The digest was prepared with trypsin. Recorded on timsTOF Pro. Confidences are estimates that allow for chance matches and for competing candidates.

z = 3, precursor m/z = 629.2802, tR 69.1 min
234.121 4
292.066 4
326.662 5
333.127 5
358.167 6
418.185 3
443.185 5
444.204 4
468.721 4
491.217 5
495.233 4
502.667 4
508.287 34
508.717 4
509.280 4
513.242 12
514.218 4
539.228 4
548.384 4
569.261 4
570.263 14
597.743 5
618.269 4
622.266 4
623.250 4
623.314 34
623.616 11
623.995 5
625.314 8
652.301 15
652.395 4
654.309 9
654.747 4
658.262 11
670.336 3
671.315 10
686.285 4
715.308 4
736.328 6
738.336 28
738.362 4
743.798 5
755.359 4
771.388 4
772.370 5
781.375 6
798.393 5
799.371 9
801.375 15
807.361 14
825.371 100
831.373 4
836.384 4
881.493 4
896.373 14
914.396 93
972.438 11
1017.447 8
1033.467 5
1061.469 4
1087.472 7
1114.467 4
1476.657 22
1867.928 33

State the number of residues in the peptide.
Its length is 16 residues.

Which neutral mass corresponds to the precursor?
Result 1884.819 Da; calc: (m/z − 1.00728) × 3.

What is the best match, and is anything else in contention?
DFLHGTQDFSDDSFVR, almost certain

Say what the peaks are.
  495.233 b4-H2O
  508.287 y4
  513.242 b4
  570.263 b5
  623.250 b11-H2O++
  623.314 y5
  623.616 precursor-NH3+++
  671.315 b6
  738.336 y6
  799.371 b7
  807.361 y7-H2O
  825.371 y7
  896.373 b8-H2O
  914.396 b8
  972.438 y8
  1033.467 a9
  1061.469 b9
  1087.472 y9

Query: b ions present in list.
b4, b5, b6, b7, b8 and b9.

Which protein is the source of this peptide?
Angiotensinogen (A0A8C1UMR4, Cyprinus carpio), residues 235 to 250; number of other genes with the same peptide: 2.

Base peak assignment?
That peak, m/z 825.371, is y7: the last 7 residues (SDDSFVR), charge 1+.

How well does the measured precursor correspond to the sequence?
The expected m/z is 629.2832, making the error -4.8 ppm.